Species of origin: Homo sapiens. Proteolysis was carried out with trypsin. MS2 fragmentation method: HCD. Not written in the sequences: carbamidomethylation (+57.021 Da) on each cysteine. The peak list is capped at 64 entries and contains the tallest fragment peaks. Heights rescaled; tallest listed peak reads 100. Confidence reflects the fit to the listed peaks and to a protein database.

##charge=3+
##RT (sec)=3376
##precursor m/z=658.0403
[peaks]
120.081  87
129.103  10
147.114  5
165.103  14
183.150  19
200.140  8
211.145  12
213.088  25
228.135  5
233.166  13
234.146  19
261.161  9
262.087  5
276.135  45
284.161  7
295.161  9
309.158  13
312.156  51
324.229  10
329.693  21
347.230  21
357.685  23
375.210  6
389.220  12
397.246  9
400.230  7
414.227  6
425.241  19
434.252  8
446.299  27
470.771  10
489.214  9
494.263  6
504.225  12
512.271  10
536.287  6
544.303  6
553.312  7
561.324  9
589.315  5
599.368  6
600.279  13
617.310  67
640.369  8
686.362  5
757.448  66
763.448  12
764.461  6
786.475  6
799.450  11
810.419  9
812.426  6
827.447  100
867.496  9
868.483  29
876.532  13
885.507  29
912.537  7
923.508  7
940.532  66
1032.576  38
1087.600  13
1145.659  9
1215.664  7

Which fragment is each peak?
147.11: y1 +K | 234.15: y2 +S | 347.23: y3 +L | 446.30: y4 +V | 561.32: y5 +D | 329.69: y6++ +P | 757.45: y7 +V | 885.51: y8 +Q | 1032.58: y9 +F | 1145.66: y10 +L | 504.23: b4 | 617.31: b5 +L | 309.16: b5++ | 357.69: b6++ +P | 827.45: b7 +I | 414.23: b7++ | 940.53: b8 +L | 470.77: b8++ | 1087.60: b9 +F | 544.30: b9++ | 1215.66: b10 +Q | 129.10: y1-H2O | 640.37: y6-H2O | 867.50: y8-H2O | 868.48: y8-NH3 | 434.25: y8-H2O++ | 553.31: b5-CH4SO | 600.28: b5-NH3 | 763.45: b7-CH4SO | 810.42: b7-NH3 | 876.53: b8-CH4SO | 923.51: b8-NH3 | 589.32: a5 | 799.45: a7 | 912.54: a8 | 183.15: int. LP-CO | 200.14: int. NL-CO | 211.15: int. LP | 213.09: int. PD | 228.14: int. NL | 233.17: int. LF-CO | 261.16: int. LF | 262.09: int. NM(ox) | 276.14: int. FQ | 312.16: int. VPD | 324.23: int. LPI | 389.22: int. LFQ | 425.24: int. PDVL | 489.21: int. NM(ox)NL | 512.27: int. PDVLS | 120.08: imm F

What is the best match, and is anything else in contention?
KNM(ox)NLPILFQVPDVLSK
Conf.: secure
Alternatives: none

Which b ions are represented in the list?
b4, b5, b6, b7, b8, b9 and b10.